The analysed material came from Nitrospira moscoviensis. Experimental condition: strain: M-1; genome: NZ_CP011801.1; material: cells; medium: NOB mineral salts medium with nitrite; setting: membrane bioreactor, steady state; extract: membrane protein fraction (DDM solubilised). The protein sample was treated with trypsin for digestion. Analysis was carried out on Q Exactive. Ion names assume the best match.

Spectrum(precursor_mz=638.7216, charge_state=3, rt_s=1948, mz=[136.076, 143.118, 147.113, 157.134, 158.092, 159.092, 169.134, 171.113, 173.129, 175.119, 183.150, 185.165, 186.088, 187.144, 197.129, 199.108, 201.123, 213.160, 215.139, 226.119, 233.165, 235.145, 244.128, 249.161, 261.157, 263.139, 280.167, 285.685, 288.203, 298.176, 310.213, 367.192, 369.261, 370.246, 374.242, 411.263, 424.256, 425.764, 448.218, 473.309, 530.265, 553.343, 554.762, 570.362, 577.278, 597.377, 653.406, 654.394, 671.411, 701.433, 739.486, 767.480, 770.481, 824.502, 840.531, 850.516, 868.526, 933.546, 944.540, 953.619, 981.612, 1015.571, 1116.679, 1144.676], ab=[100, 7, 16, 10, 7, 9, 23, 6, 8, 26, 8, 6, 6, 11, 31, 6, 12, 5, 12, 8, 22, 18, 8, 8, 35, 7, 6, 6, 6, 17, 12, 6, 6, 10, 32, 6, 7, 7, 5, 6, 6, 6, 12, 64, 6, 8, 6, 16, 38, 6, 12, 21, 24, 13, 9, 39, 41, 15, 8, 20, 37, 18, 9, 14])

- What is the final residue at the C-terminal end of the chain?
  Lysine [K].

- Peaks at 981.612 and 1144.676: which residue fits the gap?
  The gap is 163.064, which matches tyrosine (Y), residue mass 163.063.

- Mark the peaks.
  immonium Y 136.076
int. GL-28 143.118
y1 147.113
int. PV-28 169.134
int. GL 171.113
int. VT-28 173.129
a2 185.165
int. LT-28 187.144
int. PV 197.129
int. TP 199.108
int. VT 201.123
b2 213.160
int. LT 215.139
int. YV-28 235.145
y2-17 244.128
y2 261.157
int. YV 263.139
int. VTP-18 280.167
y5(2+) 285.685
int. VTP 298.176
int. PVL 310.213
b3 369.261
y3 374.242
int. TPVL 411.263
int. PVLN 424.256
b8-18(2+) 425.764
y4 473.309
y5 570.362
b5 597.377
y6-18 653.406
b6 654.394
y6 671.411
a7 739.486
b7 767.480
y7 770.481
a8 840.531
b8-18 850.516
b8 868.526
y8 933.546
a9 953.619
b9 981.612
a10 1116.679
b10 1144.676

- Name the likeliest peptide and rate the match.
  VLRVEGLTLYVTPVLNK - almost certain, 99%

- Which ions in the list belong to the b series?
  b2, b3, b5, b6, b7, b8, b9 and b10.